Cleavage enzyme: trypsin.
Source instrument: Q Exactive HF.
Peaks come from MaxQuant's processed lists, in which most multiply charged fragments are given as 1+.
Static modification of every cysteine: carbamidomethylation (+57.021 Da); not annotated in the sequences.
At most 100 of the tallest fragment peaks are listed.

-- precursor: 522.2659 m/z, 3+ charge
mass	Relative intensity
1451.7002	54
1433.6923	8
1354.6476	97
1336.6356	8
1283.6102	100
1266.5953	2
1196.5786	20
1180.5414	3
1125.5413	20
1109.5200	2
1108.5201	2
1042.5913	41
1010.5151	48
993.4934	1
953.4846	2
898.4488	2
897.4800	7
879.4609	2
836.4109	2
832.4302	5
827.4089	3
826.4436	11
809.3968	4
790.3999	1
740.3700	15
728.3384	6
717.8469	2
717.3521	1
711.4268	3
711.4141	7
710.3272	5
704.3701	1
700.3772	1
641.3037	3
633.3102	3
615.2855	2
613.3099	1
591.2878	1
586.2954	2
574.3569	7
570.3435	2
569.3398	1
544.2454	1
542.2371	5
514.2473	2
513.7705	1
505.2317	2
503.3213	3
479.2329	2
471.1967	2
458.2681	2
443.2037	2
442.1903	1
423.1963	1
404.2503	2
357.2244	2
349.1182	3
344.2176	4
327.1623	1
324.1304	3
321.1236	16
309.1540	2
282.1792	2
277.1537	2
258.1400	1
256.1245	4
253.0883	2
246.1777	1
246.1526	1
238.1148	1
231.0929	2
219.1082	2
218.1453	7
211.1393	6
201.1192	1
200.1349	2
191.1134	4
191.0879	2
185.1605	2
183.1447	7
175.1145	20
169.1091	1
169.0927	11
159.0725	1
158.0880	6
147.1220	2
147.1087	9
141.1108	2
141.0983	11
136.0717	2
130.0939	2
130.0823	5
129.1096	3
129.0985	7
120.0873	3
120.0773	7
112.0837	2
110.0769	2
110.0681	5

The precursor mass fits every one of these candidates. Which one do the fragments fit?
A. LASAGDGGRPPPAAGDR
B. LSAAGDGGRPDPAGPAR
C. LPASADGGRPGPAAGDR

Answer: C, LPASADGGRPGPAAGDR. A count of matched b and y ions gives 2 for A, 2 for B and 10 for C.

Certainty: 99%
Fragment annotation: 1283.6102 -> y14; 1354.6476 -> y15; 1451.7002 -> y16; 1010.5151 -> y11; 1196.5786 -> y13; 1125.5413 -> y12; 740.3700 -> y8; 1336.6356 -> y15-H2O; 1433.6923 -> y16-H2O; 1266.5953 -> y14-NH3; 1109.5200 -> y12-NH3 M+1; 1108.5201 -> y12-NH3; 282.1792 -> b3; 586.2954 -> y6; 717.8469 -> y16-NH3^2; 953.4846 -> y10; 993.4934 -> y11-NH3; 442.1903 -> int PASAD; 717.3521 -> y16-H2O^2